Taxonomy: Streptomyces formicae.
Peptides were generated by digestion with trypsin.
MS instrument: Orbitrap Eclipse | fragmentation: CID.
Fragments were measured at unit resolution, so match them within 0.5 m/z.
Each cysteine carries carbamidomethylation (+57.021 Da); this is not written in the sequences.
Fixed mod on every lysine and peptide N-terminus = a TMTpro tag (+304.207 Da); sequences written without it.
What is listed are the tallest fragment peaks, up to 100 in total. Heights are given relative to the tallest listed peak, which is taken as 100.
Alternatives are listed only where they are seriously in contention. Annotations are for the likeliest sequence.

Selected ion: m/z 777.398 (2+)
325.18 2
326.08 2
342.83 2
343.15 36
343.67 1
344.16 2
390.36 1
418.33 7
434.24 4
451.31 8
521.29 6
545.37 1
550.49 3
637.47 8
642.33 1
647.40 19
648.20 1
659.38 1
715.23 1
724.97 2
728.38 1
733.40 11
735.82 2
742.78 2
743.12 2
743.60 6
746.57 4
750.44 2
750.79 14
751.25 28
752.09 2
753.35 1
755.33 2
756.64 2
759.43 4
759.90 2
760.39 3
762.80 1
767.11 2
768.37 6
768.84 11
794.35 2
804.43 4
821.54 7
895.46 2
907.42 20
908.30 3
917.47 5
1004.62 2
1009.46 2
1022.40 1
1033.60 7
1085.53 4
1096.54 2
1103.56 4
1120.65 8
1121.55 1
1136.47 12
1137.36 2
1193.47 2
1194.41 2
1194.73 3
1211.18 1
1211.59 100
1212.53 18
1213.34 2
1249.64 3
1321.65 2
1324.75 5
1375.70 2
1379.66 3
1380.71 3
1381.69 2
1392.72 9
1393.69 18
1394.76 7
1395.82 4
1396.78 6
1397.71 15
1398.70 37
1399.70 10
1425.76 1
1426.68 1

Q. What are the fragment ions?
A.
b8	1211.59
y3	343.15
y8	907.42
b3	647.40
b8 M+1	1212.53
y10	1136.47
b1	418.33
p-H2O^2	768.37
b10 M+1	1380.71
y8 M+1	908.30
b10	1379.66
b4	794.35
b5	895.46
b7	1096.54
y10 M+1	1137.36

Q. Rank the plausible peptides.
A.
- INDFTNSDPAR, confident

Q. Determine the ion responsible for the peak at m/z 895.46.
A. Peak m/z 895.46 -> b5: the first 5 residues (INDFT), charge 1+.

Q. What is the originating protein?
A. Cytochrome (KY5_6932, A0A291QJF7), residues 409 to 419.